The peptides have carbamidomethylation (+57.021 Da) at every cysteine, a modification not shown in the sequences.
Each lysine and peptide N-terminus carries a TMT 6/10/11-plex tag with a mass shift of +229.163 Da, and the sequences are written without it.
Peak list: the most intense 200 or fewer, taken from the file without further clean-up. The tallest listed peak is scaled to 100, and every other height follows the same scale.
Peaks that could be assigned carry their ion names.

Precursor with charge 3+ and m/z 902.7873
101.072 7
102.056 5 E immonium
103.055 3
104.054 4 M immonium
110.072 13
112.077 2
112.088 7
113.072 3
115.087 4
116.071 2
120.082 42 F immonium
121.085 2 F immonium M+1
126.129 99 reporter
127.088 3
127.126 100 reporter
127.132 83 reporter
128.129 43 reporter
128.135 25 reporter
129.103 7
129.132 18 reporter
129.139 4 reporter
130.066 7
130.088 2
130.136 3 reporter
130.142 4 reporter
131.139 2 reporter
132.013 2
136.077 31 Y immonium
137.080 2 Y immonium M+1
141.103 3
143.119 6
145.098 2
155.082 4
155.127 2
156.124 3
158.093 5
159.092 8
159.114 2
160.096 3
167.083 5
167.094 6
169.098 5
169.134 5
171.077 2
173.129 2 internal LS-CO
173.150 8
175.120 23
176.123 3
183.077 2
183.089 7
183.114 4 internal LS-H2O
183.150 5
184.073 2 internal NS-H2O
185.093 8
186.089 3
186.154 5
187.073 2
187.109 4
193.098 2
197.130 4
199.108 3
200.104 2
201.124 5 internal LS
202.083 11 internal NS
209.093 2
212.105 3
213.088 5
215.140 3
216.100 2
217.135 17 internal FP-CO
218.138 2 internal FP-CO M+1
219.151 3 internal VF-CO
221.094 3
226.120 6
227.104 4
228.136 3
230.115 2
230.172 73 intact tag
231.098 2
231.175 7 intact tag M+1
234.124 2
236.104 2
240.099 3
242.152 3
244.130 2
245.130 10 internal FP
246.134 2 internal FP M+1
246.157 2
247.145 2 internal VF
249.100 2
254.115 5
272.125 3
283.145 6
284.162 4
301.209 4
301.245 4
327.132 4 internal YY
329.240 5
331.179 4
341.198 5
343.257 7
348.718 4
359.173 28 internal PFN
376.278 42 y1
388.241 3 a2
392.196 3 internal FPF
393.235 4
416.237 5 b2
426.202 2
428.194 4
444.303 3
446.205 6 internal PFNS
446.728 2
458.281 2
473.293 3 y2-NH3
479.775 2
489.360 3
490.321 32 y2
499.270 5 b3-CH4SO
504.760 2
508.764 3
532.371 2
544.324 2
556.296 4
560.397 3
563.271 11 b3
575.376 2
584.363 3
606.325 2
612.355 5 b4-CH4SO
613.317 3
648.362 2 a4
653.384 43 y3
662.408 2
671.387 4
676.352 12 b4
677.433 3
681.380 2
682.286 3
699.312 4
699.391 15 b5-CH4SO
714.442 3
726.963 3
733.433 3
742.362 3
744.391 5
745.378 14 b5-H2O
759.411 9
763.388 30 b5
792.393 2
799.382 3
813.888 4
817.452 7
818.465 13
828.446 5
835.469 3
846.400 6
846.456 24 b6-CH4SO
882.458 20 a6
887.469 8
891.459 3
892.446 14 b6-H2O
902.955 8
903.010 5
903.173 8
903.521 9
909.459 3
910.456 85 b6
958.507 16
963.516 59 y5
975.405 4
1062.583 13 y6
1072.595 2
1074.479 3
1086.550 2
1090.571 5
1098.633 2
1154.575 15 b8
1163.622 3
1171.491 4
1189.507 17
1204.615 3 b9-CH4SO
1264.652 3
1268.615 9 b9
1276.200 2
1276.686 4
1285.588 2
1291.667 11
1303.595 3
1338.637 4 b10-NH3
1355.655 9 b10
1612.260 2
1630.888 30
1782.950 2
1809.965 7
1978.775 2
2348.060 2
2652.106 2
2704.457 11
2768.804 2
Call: GEM[Oxidation]LSFPFNSSTTVFYYNK
ID confidence: firm
Runners-up: none
PTMs: oxidation on M3
Chemical formula: C120[13C]8H186N24[15N]2O36S
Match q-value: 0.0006
Order not shown by the fragments: G1-E2, P7-F8, S11-T13, F15-Y16

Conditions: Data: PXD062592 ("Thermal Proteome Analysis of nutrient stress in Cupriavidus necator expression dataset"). Sample origin: Cupriavidus necator H16. Experimental condition: strain: H16; material: cells. Enzyme used for proteolysis: trypsin. Instrument for these spectra: Q Exactive. The software merged each recognised isotope cluster into one peak at charge 1.